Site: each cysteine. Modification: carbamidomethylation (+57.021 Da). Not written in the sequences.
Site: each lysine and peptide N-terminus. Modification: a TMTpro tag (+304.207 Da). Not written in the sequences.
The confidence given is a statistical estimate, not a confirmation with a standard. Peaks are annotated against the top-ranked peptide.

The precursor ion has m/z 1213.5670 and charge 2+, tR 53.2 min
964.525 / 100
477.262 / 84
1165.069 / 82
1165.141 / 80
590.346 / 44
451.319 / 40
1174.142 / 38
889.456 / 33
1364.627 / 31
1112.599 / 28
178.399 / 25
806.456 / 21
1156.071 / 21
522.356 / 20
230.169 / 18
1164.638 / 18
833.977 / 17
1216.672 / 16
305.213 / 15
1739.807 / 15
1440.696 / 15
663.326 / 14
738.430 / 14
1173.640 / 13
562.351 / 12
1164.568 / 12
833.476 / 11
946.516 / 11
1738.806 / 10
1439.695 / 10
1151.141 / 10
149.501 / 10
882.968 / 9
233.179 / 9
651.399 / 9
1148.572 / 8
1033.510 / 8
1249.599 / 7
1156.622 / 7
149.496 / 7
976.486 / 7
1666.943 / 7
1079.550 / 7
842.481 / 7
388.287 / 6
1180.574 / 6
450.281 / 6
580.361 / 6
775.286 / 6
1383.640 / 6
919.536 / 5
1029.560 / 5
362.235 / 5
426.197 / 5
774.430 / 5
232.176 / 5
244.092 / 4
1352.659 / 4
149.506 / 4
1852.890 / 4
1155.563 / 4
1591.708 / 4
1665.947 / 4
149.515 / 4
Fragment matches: y1+ (451.319), y2+ (522.356), y3+ (651.399), y4+ (738.430), y6+ (964.525), y7+ (1079.550), b1+ (362.235), b2+ (477.262), b3+ (590.346), b5+ (774.430), b6+ (889.456), b7+ (976.486), b8+ (1033.510), b9+ (1180.574), y6-H2O+ (946.516), y8-H3PO4+ (1148.572), y10-H3PO4+ (1352.659), y11-H3PO4+ (1439.695), y14-H3PO4+ (1738.806), b10-H3PO4+ (1249.599), b11-H3PO4+ (1364.627), a3+ (562.351), precursor-H3PO4++ (1164.568), intact tag (305.213), y11-H3PO4+ isotope (1440.696), y14-H3PO4+ isotope (1739.807)
Peptide matches:
  GDLPSDSGFS[+79.9663]DPESEAK: high
PTMs: phosphorylation on S10
Chemical formula: C88[13C]14H159N20[15N]4O41P
Matched intensity: 49%
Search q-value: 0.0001
Source protein: Histone-lysine N-methyltransferase, H3 lysine-79 specific (DOT1L, Q8TEK3)
Organism: Homo sapiens
Observed mass: 2425.119 Da

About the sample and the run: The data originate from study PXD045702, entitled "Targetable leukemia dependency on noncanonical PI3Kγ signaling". The analysed material came from Homo sapiens. The study examines the dependency of acute leukemia cells on noncanonical PI3Kγ signaling, including PAK1 as a substrate, and the effects of the PI3Kγ inhibitor eganelisib. These runs are two injections of one TMTpro-18plex multiplexed phosphopeptide-enriched sample, so the conditions are mixed within each run. Sample details: extract: phosphopeptide enrichment (Fe-NTA). Peptides were produced with trypsin as the protease. Acquired on Orbitrap Fusion Lumos with HCD.